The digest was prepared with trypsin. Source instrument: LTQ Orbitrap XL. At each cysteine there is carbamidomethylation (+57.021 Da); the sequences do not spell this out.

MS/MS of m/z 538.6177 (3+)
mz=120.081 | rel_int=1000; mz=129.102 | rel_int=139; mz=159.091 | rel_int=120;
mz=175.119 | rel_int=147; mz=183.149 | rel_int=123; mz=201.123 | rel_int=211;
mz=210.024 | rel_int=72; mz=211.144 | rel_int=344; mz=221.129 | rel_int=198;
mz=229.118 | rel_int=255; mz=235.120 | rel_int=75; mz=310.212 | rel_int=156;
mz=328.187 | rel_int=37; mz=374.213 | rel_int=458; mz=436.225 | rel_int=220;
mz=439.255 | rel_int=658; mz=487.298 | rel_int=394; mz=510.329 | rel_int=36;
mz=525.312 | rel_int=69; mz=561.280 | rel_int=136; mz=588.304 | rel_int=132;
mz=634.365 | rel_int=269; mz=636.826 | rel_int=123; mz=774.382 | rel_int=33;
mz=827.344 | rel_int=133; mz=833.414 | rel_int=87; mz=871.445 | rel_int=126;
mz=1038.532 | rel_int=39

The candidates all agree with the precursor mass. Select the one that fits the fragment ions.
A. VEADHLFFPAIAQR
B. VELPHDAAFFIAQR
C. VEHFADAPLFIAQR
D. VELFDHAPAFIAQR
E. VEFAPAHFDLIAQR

B.

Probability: 0.99
Fragment annotation:
| m/z | ion |
|---|---|
| 120.081 | imm. F |
| 175.119 | y(1) |
| 183.149 | internal LP-CO |
| 201.123 | a(2) |
| 211.144 | internal LP |
| 229.118 | b(2) |
| 235.120 | internal PH |
| 374.213 | y(3) |
| 439.255 | b(4) |
| 487.298 | y(4) |
| 588.304 | y(10) 2+ |
| 634.365 | y(5) |
| 636.826 | y(11) 2+ |
| 833.414 | b(8) |
| 1038.532 | y(9) |